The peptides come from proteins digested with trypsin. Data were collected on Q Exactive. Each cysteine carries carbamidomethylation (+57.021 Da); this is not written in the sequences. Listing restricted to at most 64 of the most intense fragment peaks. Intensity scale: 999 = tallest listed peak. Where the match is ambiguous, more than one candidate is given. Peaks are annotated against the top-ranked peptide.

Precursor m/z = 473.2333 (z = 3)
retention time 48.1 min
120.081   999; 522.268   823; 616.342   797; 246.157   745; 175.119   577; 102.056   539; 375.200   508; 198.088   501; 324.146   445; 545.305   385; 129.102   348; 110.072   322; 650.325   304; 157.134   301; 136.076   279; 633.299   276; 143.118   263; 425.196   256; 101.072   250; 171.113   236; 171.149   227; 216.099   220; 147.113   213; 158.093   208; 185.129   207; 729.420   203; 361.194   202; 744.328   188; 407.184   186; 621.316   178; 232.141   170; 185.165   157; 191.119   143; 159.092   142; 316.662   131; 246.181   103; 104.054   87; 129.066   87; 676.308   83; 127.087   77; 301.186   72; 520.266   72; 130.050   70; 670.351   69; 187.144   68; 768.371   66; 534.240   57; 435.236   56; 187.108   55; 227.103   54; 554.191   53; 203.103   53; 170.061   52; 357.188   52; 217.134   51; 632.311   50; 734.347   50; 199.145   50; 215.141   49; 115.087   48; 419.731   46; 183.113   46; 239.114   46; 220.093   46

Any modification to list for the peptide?
No modifications to list.

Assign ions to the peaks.
- immonium Q, 101.072
- immonium E, 102.056
- immonium H, 110.072
- immonium F, 120.081
- y1-NH3, 158.093
- immonium W, 159.092
- y1, 175.119
- internal TI-CO, 187.144
- internal TI, 215.141
- internal HT, 239.114
- y2, 246.157
- y5-H2O++, 316.662
- b2, 324.146
- y3-H2O, 357.188
- y3, 375.200
- b3-H2O, 407.184
- b3, 425.196
- b4-H2O, 520.266
- y4, 522.268
- b5-H2O, 621.316
- y5-H2O, 632.311
- y5-NH3, 633.299
- y5, 650.325
- b6, 768.371

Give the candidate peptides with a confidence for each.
{"WHTITEQFEAR": "very high"}

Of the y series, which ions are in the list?
y1, y2, y3, y4 and y5.

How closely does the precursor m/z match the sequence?
theoretical_mz=473.2335; error=-0.4 ppm.

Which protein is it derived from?
Transcription-repair-coupling factor (mfd, A1B8N3), residues 287 to 297.